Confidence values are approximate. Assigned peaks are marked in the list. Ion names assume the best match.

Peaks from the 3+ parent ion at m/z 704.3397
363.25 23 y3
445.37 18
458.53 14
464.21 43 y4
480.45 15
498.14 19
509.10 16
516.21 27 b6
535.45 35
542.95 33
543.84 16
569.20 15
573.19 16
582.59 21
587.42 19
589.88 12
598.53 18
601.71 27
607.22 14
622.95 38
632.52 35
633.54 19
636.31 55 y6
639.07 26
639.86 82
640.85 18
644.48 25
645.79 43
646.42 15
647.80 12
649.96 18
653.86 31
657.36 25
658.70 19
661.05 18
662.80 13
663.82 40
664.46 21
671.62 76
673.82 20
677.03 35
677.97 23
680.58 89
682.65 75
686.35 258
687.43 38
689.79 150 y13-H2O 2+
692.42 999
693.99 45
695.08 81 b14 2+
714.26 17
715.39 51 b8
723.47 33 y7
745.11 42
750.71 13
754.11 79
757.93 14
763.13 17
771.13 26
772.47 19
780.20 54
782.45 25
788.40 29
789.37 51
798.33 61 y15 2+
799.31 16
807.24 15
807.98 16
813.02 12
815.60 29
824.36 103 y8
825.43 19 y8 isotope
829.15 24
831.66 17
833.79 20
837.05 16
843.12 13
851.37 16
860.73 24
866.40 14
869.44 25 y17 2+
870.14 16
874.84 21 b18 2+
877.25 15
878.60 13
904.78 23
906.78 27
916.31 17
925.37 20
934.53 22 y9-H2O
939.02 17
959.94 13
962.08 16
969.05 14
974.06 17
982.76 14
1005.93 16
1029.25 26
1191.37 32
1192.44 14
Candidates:
#1 ASSQAAAQSQQTQTSTATTSR, 99%
Monoisotopic mass: 2109.9887 Da | Mass error: +4.1 ppm | Matched intensity: 17% | Bonds covered: 8 of 20 | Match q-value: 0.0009 | Protein: Cell surface protein, lipoprotein (lp_0689, F9ULS6) | Protein positions: 143-163 | Taxon: Lactiplantibacillus plantarum

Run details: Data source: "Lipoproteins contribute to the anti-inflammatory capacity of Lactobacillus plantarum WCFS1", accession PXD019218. The sample is from Lactiplantibacillus plantarum WCFS1. Conditions of this sample: strain: WCFS1; material: culture supernatant proteins; medium: chemically defined medium; extract: TCA precipitation, SDS-PAGE gel slices; genotype: lgt deletion mutant; fraction: gel slice 5. Proteins were proteolysed with trypsin. Spectra were recorded on LTQ Orbitrap using CID fragmentation. Fragment masses are of low resolution, good to about 0.5 m/z.